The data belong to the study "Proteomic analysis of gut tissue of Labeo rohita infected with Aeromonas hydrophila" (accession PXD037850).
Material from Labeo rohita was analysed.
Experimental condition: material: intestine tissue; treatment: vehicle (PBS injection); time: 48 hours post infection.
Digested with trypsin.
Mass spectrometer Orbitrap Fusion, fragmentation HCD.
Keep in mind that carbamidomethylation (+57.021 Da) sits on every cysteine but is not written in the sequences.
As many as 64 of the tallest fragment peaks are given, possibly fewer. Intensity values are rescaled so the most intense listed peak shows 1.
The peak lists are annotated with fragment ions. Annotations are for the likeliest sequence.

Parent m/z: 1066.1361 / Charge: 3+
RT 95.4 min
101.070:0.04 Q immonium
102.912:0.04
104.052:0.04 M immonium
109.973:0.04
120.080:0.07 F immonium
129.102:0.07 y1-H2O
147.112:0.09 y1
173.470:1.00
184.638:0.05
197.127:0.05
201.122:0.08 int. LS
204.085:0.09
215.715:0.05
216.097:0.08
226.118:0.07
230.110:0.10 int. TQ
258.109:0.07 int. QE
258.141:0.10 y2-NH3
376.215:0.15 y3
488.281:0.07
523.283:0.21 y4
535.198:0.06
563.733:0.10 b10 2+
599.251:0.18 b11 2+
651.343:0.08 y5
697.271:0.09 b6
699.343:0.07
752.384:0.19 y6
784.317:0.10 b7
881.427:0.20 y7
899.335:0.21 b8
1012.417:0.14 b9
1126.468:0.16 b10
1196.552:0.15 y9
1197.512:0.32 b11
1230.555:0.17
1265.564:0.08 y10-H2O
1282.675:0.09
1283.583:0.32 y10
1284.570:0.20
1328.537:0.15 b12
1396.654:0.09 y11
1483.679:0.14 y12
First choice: DTHDDLSDLNAMQQESLSEWETQFTQK - firm
PTMs: none | Molecular formula: C134H202N36O53S | Precursor mass error: -2.3 ppm | Share of listed intensity explained: 64% | Bond coverage: 17 of 26 | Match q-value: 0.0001 | Stretches of unproven order: D1-L6, Q13-E15, E19-W20, T25-Q26